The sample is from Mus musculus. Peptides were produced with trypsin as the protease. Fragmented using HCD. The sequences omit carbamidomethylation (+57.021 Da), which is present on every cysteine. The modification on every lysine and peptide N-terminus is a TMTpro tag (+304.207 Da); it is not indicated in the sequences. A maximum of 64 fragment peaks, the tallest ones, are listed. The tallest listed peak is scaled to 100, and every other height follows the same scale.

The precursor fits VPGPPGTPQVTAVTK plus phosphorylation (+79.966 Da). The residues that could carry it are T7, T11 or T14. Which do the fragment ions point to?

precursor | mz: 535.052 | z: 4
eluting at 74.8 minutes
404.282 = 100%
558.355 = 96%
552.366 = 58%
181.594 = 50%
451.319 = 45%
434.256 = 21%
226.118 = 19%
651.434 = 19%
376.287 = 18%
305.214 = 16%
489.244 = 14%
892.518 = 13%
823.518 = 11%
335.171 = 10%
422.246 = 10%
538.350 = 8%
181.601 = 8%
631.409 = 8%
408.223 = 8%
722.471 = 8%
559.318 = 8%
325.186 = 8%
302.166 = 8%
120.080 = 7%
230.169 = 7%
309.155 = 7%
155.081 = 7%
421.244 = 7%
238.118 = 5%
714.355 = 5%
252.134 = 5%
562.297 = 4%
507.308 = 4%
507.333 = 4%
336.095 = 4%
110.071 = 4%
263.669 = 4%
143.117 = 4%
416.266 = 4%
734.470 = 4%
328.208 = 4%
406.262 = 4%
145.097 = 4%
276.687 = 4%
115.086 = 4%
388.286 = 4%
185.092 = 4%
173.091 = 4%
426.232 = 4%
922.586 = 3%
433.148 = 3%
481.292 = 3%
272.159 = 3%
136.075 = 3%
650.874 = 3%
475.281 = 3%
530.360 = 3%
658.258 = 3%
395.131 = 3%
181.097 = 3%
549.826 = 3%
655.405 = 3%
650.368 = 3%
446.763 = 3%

The peptide is VPGPPGT(ph)PQVTAVTK, with the modification on T7. T7, not T11, is consistent with y5+ at 823.518 and y6+ at 922.586. Ion(s) y2+ at 552.366, y3+ at 651.434 and y5+ at 823.518: match for T7, no match for T14.

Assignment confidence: high
Identified fragments:
| m/z | ion |
|---|---|
| 145.097 | int(TA-CO) |
| 155.081 | int(PG) |
| 173.091 | int(TA) |
| 226.118 | int(PQ) |
| 252.134 | int(PGP) |
| 272.159 | int(VTA) |
| 276.687 | y2++ |
| 305.214 | whole tag |
| 309.155 | int(GPPG) |
| 325.186 | int(PQV) |
| 336.095 | int(PGT(ph)) |
| 376.287 | a1+ |
| 404.282 | b1+ |
| 426.232 | int(PQVT) |
| 433.148 | int(PPGT(ph)) |
| 451.319 | y1+ |
| 530.360 | a3+ |
| 552.366 | y2+ |
| 558.355 | b3+ |
| 651.434 | y3+ |
| 655.405 | b4+ |
| 658.258 | int(PPGT(ph)PQ) |
| 722.471 | y4+ |
| 823.518 | y5+ |
| 892.518 | b7-H3PO4+ |
| 922.586 | y6+ |